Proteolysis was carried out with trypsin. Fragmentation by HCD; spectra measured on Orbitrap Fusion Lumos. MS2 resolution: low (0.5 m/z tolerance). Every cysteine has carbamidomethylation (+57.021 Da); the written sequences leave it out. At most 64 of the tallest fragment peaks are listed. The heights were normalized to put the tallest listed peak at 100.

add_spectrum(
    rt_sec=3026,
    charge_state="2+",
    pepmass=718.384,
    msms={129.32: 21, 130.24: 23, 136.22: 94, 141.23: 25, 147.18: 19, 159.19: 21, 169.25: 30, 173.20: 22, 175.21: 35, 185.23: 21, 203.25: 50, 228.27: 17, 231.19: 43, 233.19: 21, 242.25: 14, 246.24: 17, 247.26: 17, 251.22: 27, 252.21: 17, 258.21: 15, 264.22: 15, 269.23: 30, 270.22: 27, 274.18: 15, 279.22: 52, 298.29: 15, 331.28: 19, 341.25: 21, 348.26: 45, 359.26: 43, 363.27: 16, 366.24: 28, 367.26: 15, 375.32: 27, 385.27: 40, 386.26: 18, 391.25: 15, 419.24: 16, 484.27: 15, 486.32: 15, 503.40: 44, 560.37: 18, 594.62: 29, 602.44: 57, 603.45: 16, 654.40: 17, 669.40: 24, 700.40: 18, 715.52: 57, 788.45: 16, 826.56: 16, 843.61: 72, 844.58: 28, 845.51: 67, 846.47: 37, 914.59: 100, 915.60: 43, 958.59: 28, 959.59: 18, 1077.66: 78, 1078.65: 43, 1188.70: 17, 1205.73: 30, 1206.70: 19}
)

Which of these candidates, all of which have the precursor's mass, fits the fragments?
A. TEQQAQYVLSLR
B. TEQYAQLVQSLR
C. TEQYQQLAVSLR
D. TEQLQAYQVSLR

Candidate B: TEQYAQLVQSLR. Match counts for b and y ions: 7 for A, 11 for B, 8 for C and 8 for D.

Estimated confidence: confident
Fragment ions: 136.22 is imm(Y) | 175.21 is y1 | 203.25 is a2 | 231.19 is b2 | 331.28 is a3 | 341.25 is b3-H2O | 359.26 is b3 | 375.32 is y3 | 486.32 is y4-NH3 | 503.40 is y4 | 602.44 is y5 | 715.52 is y6 | 826.56 is y7-NH3 | 843.61 is y7 | 844.58 is y7 isotope | 914.59 is y8 | 915.60 is y8 isotope | 1077.66 is y9 | 1078.65 is y9 isotope | 1188.70 is y10-NH3 | 1205.73 is y10 | 1206.70 is y10 isotope